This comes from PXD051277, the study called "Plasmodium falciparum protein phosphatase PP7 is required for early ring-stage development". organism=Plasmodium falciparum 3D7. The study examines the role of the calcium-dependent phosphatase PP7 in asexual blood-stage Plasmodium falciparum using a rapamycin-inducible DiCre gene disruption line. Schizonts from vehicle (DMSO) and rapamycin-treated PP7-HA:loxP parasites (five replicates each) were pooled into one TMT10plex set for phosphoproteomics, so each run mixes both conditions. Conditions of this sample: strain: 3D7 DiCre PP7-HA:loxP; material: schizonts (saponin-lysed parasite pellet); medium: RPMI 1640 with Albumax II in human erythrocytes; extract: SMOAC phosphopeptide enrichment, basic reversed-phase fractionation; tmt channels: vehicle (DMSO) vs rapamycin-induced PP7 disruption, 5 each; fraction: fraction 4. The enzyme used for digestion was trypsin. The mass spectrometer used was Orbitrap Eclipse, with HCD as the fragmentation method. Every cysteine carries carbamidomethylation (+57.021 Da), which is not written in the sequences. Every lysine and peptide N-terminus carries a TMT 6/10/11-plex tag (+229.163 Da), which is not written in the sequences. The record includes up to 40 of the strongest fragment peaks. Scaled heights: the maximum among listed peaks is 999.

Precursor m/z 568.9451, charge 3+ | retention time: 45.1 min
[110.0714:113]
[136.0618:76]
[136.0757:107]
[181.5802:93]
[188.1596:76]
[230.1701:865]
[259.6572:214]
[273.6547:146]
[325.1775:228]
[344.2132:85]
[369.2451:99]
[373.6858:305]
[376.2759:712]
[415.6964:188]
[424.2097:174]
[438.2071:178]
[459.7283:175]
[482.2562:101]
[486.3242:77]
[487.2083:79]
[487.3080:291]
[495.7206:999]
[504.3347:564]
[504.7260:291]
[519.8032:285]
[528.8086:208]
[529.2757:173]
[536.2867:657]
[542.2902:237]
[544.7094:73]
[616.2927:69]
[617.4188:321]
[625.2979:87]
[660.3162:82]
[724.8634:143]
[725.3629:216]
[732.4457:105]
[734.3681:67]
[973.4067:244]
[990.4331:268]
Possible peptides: {"RCMS(+79.97)EDIQK": "very high"}
Modifications: phosphorylation on S4; Molecular formula: C61[13C]8H120N17[15N]2O24PS2; Calculated monoisotopic mass: 1703.8142 Da; Precursor error: -0.4 ppm; Explained intensity: 62%; Bonds covered: 5 of 8; Precursor neutral mass: 1703.813 Da; Order not fixed by the main ion series: R1-C2, M3-E5
Explained peaks:
[110.0714:113] (n/a)
[136.0618:76] (n/a)
[136.0757:107] (n/a)
[181.5802:93] (n/a)
[188.1596:76] (n/a)
[230.1701:865] (intact tag)
[259.6572:214] (n/a)
[273.6547:146] (b2(2+))
[325.1775:228] (n/a)
[344.2132:85] (n/a)
[369.2451:99] (n/a)
[373.6858:305] (b4-98(2+))
[376.2759:712] (y1)
[415.6964:188] (n/a)
[424.2097:174] (n/a)
[438.2071:178] (b5-98(2+))
[459.7283:175] (n/a)
[482.2562:101] (n/a)
[486.3242:77] (y2-18)
[487.2083:79] (n/a)
[487.3080:291] (y2-17)
[495.7206:999] (b6-98(2+))
[504.3347:564] (y2)
[504.7260:291] (n/a)
[519.8032:285] (n/a)
[528.8086:208] (n/a)
[529.2757:173] (b2-17)
[536.2867:657] (prec-98(3+))
[542.2902:237] (n/a)
[544.7094:73] (b6(2+))
[616.2927:69] (b8-98(2+))
[617.4188:321] (y3)
[625.2979:87] (n/a)
[660.3162:82] (b3-17)
[724.8634:143] (n/a)
[725.3629:216] (n/a)
[732.4457:105] (y4)
[734.3681:67] (n/a)
[973.4067:244] (n/a)
[990.4331:268] (b6-98)